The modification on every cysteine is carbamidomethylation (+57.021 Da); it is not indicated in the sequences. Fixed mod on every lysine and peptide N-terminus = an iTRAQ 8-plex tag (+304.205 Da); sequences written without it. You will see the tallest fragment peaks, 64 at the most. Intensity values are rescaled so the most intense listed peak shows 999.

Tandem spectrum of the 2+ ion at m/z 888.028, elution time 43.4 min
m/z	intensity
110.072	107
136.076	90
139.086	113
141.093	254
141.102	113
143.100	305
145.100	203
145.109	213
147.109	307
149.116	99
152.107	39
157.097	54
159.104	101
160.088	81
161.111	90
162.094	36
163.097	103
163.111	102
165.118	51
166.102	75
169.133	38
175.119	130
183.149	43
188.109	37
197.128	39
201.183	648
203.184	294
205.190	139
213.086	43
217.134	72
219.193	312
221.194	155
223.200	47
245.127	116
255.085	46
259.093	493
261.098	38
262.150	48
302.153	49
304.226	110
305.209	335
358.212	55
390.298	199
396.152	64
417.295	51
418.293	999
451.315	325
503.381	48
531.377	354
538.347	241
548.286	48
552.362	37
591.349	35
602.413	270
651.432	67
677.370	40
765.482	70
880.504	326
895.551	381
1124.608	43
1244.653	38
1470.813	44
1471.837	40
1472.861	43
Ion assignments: Imm-Y 136.076, tag ion 305.209, internal PFI 358.212, a1 390.298, b1 418.293, y1 451.315, a2 503.381, b2 531.377, y2 538.347, b3 602.413, y3 651.432, b4 765.482, b5 880.504, y5 895.551
Leading candidate: ILAYDPFISK 99%
Elemental formula: C71[13C]14H135N17[15N]2O21; Theoretical neutral mass: 1774.0490 Da; Intensity explained: 39%; Protein match: D-3-phosphoglycerate dehydrogenase (serA, B0JX04); Residues: 165-174; Precursor neutral mass: 1774.041 Da; Residues the ladder does not order: P6-F7

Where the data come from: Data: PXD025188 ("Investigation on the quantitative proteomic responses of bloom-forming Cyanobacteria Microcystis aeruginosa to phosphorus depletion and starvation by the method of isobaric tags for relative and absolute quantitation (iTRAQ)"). Material from Microcystis aeruginosa was analysed. Experimental condition: strain: FACHB-905; material: cells; medium: BG-11 with varied phosphorus; time: 7 days; mixed conditions: phosphorus 5.4 mg/L (2 replicates), 0.054 mg/L (3 replicates), 0 mg/L (3 replicates); fraction: SCX fraction 5. Peptides were produced with trypsin as the protease. Fragmentation: HCD; instrument: Q Exactive HF.